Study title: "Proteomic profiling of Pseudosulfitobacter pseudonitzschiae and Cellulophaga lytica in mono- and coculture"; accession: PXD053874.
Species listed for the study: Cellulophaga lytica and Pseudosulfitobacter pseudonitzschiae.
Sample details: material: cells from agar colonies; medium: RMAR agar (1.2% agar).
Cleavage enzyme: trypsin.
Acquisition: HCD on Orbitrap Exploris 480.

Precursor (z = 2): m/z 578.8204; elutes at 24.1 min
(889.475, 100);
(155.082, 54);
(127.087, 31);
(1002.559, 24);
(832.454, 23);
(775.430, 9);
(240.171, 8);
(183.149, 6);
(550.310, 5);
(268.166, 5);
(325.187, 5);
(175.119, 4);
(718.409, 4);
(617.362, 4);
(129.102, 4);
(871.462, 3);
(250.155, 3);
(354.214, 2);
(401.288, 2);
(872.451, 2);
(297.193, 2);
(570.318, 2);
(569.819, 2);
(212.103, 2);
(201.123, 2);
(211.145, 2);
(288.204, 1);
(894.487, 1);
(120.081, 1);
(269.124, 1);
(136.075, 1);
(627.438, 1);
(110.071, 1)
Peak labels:
a2 127.087
b2 155.082
y1 175.119
internal-PI-CO 183.149
internal-PI 211.145
a3 240.171
b3-H2O 250.155
b3 268.166
y2 288.204
a4 297.193
b4 325.187
y3 401.288
y11^2 550.310
prec-H2O^2 569.819
prec-H2O^2 13C 570.318
y5 617.362
y6 718.409
y7 775.430
y8 832.454
y9-H2O 871.462
y9-NH3 872.451
y9 889.475
y10 1002.559
Rank 1: GPIGGGTSEILR, high
Mods: none | Molecular formula: C49H85N15O17 | Theoretical neutral mass: 1155.6248 Da | Mass error: +1.3 ppm | Cleavages seen: 10 of 11 | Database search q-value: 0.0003 | Taxon: Cellulophaga lytica | Stretches of unproven order: S8-E9